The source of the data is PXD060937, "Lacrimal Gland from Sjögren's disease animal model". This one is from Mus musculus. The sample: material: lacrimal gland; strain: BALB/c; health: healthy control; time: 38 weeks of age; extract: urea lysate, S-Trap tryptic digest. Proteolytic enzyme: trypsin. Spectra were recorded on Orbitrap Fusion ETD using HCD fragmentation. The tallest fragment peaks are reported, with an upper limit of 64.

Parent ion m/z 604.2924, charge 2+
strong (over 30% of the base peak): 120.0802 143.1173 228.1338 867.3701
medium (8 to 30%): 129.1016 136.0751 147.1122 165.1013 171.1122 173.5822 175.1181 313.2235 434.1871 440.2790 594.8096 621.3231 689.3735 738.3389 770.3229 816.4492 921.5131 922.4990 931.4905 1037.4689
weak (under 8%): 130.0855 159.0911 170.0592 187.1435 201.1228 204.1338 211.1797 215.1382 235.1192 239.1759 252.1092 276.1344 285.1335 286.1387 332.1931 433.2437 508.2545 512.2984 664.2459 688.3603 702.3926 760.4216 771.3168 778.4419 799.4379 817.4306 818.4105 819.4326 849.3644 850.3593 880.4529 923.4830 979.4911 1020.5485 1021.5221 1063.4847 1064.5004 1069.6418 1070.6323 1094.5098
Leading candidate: GIGLPC[Methylthio]STTQGK
Estimated confidence: firm
Theoretical neutral mass: 1206.5737 Da
Error: -2.8 ppm
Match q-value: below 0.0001
From protein: Alpha-mannosidase 2 (Man2a1, P27046)
Position in protein: 1087-1098
Protein's organism: Mus musculus
Order not shown by the fragments: G1-I2, S7-T8
Peak assignments: y(1) 147.1122; y(2) 204.1338; y(3) 332.1931; y(4) 433.2437; y(6) 621.3231; y(7) 770.3229; y(8) 867.3701; y(8) 2+ 434.1871; y(10) 1037.4689; b(2) 171.1122; b(3) 228.1338; y(1)-H2O 129.1016; y(1)-NH3 130.0855; y(8)-H2O 849.3644; a(2) 143.1173; PC[Methylthio]STTQ internal 664.2459